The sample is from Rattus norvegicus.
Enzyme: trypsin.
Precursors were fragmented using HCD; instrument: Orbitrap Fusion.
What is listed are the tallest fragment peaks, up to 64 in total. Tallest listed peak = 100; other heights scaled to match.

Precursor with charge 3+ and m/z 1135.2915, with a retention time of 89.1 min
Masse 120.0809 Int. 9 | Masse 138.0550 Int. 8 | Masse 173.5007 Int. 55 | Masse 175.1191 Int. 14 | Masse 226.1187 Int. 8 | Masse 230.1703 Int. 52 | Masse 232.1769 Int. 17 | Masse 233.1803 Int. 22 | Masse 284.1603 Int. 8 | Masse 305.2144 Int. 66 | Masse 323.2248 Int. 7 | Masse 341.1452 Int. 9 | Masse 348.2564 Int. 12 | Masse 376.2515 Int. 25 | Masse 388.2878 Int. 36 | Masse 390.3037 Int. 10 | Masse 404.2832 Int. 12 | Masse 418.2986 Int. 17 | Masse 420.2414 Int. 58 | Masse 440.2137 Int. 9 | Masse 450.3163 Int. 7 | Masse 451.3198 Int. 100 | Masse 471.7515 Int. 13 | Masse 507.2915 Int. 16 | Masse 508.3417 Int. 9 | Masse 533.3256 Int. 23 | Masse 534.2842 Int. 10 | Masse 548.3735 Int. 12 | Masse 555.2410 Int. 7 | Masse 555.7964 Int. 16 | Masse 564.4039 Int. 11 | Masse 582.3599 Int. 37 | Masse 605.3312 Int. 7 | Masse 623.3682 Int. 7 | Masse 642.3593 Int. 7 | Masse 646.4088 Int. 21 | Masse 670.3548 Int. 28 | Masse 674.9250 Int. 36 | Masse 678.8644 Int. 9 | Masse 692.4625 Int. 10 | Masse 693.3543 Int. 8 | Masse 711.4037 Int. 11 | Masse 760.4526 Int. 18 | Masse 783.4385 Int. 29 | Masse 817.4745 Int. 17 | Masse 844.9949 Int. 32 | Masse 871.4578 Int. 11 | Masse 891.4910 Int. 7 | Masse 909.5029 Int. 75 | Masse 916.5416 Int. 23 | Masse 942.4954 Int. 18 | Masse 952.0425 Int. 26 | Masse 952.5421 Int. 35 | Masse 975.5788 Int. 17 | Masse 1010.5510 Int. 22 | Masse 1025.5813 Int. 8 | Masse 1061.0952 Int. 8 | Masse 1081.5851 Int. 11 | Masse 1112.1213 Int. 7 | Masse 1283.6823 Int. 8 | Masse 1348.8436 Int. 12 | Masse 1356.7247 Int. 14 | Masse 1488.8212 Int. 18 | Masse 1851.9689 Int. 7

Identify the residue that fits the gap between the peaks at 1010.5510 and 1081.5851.
It works out to 71.0341, which fits alanine (A) (residue mass 71.0371).

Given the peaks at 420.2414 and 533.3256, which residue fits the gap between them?
Observed difference: 113.0842. Matching residue: leucine or isoleucine (L/I). Residue mass: 113.0841.

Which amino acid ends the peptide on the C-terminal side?
Residue: lysine (K).

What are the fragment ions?
451.3198 y1 +K[TMTpro] | 582.3599 y2 +M | 711.4037 y3 +E | 909.5029 y5 +PT | 1010.5510 y6 +T | 1081.5851 y7 +A | 1283.6823 y9 +TT | 420.2414 b1 +[TMTpro]-D | 533.3256 b2 +L | 646.4088 b3 +L | 760.4526 b4 +N | 817.4745 b5 +G | 916.5416 b6 +V | 1348.8436 b7 +K[TMTpro] | 674.9250 b7++ | 844.9949 b10++ +PQD | 952.0425 b12++ +VD | 1025.5813 b13++ +F | 1061.0952 b14++ +A | 891.4910 y5-H2O | 226.1187 internal-PQ | 341.1452 internal-PQD | 440.2137 internal-PQDV | 555.2410 internal-PQDVD | 120.0809 imm F | 305.2144 tag ion | 952.5421 b12++ isotope

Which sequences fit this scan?
[TMTpro]-DLLNGVK[TMTpro]PQDVDFATTATPTEMK[TMTpro] (firm, 99%)
Probable second peptide in the scan: [TMTpro]-AMYLPDTLSPADQLK[TMTpro]/2 at m/z 1136.13, with 507.2915 b2 | 564.4039 y2 | 670.3548 b3 | 692.4625 y3 | 783.4385 b4 | 975.5788 y6 | 1488.8212 y11